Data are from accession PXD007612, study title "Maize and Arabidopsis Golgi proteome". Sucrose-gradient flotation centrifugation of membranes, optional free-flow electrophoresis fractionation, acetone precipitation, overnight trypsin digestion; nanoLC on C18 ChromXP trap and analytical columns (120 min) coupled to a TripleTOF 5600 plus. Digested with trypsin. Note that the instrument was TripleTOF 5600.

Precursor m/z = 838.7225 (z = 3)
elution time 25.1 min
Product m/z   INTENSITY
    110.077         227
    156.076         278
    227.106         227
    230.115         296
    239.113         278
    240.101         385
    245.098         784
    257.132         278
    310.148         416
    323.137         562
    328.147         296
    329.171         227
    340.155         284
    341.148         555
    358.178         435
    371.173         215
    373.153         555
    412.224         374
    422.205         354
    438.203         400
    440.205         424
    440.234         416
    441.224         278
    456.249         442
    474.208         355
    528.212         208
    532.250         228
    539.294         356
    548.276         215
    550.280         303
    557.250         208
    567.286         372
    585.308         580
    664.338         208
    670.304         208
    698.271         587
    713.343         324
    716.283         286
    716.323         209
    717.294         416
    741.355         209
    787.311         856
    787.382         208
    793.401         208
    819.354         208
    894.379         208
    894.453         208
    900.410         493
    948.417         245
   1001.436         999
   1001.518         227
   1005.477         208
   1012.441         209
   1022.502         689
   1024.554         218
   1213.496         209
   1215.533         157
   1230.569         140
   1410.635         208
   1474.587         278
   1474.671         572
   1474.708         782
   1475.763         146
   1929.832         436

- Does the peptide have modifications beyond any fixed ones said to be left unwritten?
  Yes. Modification(s): oxidation on M11.

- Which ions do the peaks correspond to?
  y1 = 156.076, y4 = 528.212, y6 = 716.283, y7 = 787.311, y8 = 900.410, y9 = 1001.436, y11 = 1230.569, y13 = 1474.671, y17 = 1929.832, b2 = 257.132, b3 = 358.178, b5 = 585.308, y6-H2O = 698.271, y11-NH3 = 1213.496, b2-H2O = 239.113, b2-NH3 = 240.101, b3-H2O = 340.155, b3-NH3 = 341.148, b4-NH3 = 440.205, b5-H2O = 567.286, b6-H2O = 664.338, b7-H2O = 793.401, b8-H2O = 894.453, b9-H2O = 1022.502, PE internal = 227.106, QT internal = 230.115, PM[Oxidation] internal = 245.098, PET internal = 328.147, QPM[Oxidation] internal = 373.153, TQPM[Oxidation] internal = 474.208

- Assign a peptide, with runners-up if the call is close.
  QQTVQPETQPM[Oxidation]QTTLASTEDQH, probability 99%

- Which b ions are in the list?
  b2, b3 and b5.

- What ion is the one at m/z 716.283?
  m/z 716.283 is identified as y6, representing the last 6 residues (STEDQH), charge 1+.

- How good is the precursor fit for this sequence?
  The calculated m/z is 838.7186, so the error is +4.6 ppm.